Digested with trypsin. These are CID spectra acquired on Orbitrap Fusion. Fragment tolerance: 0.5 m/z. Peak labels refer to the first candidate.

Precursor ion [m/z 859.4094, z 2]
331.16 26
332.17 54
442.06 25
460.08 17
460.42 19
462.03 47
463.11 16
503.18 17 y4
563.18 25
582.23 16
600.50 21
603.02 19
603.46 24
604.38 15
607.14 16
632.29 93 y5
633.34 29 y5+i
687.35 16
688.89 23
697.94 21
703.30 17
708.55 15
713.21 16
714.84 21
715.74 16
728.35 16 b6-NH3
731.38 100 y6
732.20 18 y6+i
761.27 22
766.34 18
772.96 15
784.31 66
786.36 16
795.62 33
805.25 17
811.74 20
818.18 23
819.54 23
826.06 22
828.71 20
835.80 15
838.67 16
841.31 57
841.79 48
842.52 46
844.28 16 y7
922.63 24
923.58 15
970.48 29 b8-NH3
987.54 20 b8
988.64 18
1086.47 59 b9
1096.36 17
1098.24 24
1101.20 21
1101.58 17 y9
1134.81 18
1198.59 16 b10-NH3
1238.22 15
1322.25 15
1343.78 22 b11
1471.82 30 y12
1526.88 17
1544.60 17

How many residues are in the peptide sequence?
Peptide length = 14 residues.

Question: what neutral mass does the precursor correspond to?
1716.804 Da, where the mass equals 2 times (m/z − 1.00728).

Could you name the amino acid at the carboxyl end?
R = arginine.

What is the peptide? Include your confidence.
M[Oxidation]VNQQQEIVEQEAR (0.99)